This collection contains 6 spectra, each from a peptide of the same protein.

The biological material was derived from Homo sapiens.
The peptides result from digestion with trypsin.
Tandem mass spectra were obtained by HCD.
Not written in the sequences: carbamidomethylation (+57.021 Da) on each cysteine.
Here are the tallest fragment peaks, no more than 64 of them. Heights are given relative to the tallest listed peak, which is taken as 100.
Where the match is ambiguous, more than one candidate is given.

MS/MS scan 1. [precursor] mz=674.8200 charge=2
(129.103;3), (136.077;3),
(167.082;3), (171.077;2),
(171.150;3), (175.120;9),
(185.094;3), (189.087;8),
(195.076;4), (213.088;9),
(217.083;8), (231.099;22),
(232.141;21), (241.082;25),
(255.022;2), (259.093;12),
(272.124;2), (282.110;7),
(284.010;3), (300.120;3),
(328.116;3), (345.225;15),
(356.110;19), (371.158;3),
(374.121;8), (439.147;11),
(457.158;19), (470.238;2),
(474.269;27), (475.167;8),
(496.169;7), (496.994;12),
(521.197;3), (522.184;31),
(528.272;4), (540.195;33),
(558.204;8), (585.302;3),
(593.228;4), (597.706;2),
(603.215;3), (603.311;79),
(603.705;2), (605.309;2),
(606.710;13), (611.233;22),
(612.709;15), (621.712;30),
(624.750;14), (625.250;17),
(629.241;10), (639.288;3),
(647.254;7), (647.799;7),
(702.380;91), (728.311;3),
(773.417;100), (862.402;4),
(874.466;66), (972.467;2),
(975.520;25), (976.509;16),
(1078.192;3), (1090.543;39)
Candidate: EEN(deam)TTAVEEIGR
P(correct): 0.90
Assigned peaks: 175.120 is y1 | 232.141 is y2 | 345.225 is y3 | 474.269 is y4 | 603.311 is y5 | 702.380 is y6 | 773.417 is y7 | 874.466 is y8 | 975.520 is y9 | 1090.543 is y10 | 259.093 is b2 | 374.121 is b3 | 475.167 is b4 | 647.254 is b6 | 585.302 is y5-H2O | 241.082 is b2-H2O | 356.110 is b3-H2O | 457.158 is b4-H2O | 558.204 is b5-H2O | 629.241 is b6-H2O | 728.311 is b7-H2O | 231.099 is a2 | 189.087 is internal N(deam)T-CO | 217.083 is internal N(deam)T

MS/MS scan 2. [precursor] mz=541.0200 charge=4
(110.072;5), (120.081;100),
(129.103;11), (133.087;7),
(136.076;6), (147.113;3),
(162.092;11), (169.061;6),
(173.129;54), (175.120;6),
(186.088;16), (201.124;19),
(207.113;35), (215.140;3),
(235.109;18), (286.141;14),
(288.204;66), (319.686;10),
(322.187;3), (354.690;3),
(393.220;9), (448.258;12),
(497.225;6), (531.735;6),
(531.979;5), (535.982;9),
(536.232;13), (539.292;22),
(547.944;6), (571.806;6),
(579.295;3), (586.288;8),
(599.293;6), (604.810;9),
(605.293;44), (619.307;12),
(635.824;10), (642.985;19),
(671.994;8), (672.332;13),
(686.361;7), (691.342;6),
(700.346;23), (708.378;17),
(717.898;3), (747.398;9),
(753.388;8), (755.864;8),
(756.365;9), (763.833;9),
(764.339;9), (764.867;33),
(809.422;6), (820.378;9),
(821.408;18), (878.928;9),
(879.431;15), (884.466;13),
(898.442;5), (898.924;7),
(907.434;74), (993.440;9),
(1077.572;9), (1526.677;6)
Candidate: FSIGDLQ(deam)EEEKHKESDLR
P(correct): 0.90
Assigned peaks: 175.120 is y1 | 288.204 is y2 | 619.307 is y5 | 747.398 is y6 | 884.466 is y7 | 635.824 is y10^2 | 700.346 is y11^2 | 764.867 is y12^2 | 821.408 is y13^2 | 547.944 is y13^3 | 878.928 is y14^2 | 586.288 is y14^3 | 907.434 is y15^2 | 605.293 is y15^3 | 642.985 is y16^3 | 671.994 is y17^3 | 235.109 is b2 | 691.342 is y11-H2O^2 | 755.864 is y12-H2O^2 | 898.924 is y15-NH3^2 | 207.113 is a2 | 173.129 is internal SI-CO | 201.124 is internal SI | 286.141 is internal IGD | 110.072 is imm(H) | 120.081 is imm(F) | 672.332 is y17^3 13C | 756.365 is y12-H2O^2 13C | 879.431 is y14^2 13C

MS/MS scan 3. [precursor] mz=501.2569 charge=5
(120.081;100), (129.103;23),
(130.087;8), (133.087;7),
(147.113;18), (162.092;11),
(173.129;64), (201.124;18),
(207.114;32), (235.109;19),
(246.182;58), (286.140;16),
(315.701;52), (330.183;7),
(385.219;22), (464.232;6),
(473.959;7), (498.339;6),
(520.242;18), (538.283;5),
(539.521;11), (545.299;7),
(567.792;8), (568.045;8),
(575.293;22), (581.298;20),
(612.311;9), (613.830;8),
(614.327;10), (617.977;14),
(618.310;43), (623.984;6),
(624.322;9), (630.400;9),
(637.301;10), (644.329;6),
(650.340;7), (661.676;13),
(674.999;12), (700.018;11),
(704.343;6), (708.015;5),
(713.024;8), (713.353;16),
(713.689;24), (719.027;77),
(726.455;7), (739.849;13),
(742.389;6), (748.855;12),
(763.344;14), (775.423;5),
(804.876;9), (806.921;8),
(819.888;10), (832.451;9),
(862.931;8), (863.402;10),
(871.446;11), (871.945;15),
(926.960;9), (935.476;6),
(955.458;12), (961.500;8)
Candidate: FSIGDLQEEEKHKESDLRDVK
P(correct): 0.99
Assigned peaks: 147.113 is y1 | 246.182 is y2 | 630.400 is y5 | 315.701 is y5^2 | 832.451 is y7 | 961.500 is y8 | 545.299 is y9^2 | 613.830 is y10^2 | 806.921 is y13^2 | 538.283 is y13^3 | 871.446 is y14^2 | 581.298 is y14^3 | 935.476 is y15^2 | 623.984 is y15^3 | 661.676 is y16^3 | 700.018 is y17^3 | 719.027 is y18^3 | 235.109 is b2 | 520.242 is b5 | 129.103 is y1-H2O | 130.087 is y1-NH3 | 862.931 is y14-NH3^2 | 926.960 is y15-NH3^2 | 330.183 is b3-H2O | 207.114 is a2 | 173.129 is internal SI-CO | 201.124 is internal SI | 286.140 is internal IGD | 385.219 is internal DLR | 120.081 is imm(F) | 614.327 is y10^2 13C | 624.322 is y15^3 13C | 871.945 is y14^2 13C

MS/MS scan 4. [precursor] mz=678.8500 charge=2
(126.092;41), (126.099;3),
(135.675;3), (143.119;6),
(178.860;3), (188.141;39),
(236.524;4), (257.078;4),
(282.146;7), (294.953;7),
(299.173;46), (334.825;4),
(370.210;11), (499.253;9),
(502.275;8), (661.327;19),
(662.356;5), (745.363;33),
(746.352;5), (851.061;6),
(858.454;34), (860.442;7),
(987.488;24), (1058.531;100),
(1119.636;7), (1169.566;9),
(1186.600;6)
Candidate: (ac)-KQAEINENNVR
P(correct): 0.95
Assigned peaks: 502.275 is y4 | 745.363 is y6 | 858.454 is y7 | 987.488 is y8 | 1058.531 is y9 | 1186.600 is y10 | 299.173 is b2 | 370.210 is b3 | 499.253 is b4 | 1169.566 is y10-NH3 | 282.146 is b2-NH3 | 143.119 is a1

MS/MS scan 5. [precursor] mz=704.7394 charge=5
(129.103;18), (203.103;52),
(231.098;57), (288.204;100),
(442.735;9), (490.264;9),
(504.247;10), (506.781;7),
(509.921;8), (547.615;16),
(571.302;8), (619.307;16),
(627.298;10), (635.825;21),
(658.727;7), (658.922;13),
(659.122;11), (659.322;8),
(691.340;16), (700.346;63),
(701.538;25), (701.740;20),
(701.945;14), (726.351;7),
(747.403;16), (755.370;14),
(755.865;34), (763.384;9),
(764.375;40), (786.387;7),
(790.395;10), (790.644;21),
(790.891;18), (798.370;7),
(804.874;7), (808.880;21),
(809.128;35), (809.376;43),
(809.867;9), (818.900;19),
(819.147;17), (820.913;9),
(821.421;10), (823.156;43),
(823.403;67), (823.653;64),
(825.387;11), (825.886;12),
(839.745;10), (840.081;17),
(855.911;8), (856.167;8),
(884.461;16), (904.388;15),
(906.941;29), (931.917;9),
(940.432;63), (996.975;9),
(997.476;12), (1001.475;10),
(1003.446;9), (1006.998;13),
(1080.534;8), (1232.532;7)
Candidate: TEMGNKNEVNDKFSIGDLQEEEKHKESDLR
P(correct): 0.99
Assigned peaks: 288.204 is y2 | 490.264 is y4 | 619.307 is y5 | 747.403 is y6 | 884.461 is y7 | 442.735 is y7^2 | 506.781 is y8^2 | 571.302 is y9^2 | 635.825 is y10^2 | 700.346 is y11^2 | 764.375 is y12^2 | 509.921 is y12^3 | 820.913 is y13^2 | 547.615 is y13^3 | 906.941 is y15^2 | 1006.998 is y17^2 | 1080.534 is y18^2 | 763.384 is y19^3 | 839.745 is y21^3 | 658.727 is y28^5 | 231.098 is b2 | 904.388 is b8 | 1003.446 is b9 | 1232.532 is b11 | 940.432 is b17^2 | 996.975 is b18^2 | 691.340 is y11-H2O^2 | 755.370 is y12-H2O^2 | 755.865 is y12-NH3^2 | 931.917 is b17-NH3^2 | 203.103 is a2 | 658.922 is y28^5 13C | 659.122 is y28^5 13C2 | 659.322 is y28^5 13C3 | 821.421 is y13^2 13C | 840.081 is y21^3 13C | 997.476 is b18^2 13C

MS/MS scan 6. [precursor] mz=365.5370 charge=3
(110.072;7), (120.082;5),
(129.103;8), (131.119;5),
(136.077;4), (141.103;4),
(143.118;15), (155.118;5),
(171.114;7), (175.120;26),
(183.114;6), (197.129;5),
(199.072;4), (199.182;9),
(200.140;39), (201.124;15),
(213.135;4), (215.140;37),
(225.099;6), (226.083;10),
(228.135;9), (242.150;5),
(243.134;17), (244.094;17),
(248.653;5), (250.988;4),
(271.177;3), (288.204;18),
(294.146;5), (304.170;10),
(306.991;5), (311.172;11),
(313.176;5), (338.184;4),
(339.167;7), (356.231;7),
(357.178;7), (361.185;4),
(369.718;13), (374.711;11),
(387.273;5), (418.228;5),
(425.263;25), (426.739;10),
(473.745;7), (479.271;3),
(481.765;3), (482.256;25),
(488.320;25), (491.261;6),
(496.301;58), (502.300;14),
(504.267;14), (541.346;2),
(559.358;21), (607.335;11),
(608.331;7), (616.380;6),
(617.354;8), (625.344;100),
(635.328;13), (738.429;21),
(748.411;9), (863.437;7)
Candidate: LQ(deam)NIEAHLR
P(correct): 0.98
Assigned peaks: 175.120 is y1 | 288.204 is y2 | 425.263 is y3 | 213.135 is y3^2 | 496.301 is y4 | 248.653 is y4^2 | 625.344 is y5 | 313.176 is y5^2 | 738.429 is y6 | 369.718 is y6^2 | 426.739 is y7^2 | 491.261 is y8^2 | 243.134 is b2 | 357.178 is b3 | 271.177 is y2-NH3 | 479.271 is y4-NH3 | 607.335 is y5-H2O | 304.170 is y5-H2O^2 | 418.228 is y7-NH3^2 | 482.256 is y8-H2O^2 | 339.167 is b3-H2O | 215.140 is a2 | 200.140 is internal NI-CO | 228.135 is internal NI | 244.094 is internal Q(deam)N | 110.072 is imm(H)

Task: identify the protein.
MAP3K12-binding inhibitory protein 1 (MBIP, Q9NS73).

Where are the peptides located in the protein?
EENTTAVEEIGR (95-106), TEMGNKNEVNDKFSIGDLQEEEKHKESDLR (107-136), FSIGDLQEEEKHKESDLR (119-136), FSIGDLQEEEKHKESDLRDVK (119-139), KQAEINENNVR (170-180), LQNIEAHLR (252-260).

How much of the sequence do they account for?
Out of 344 residues, 65; that is 19%.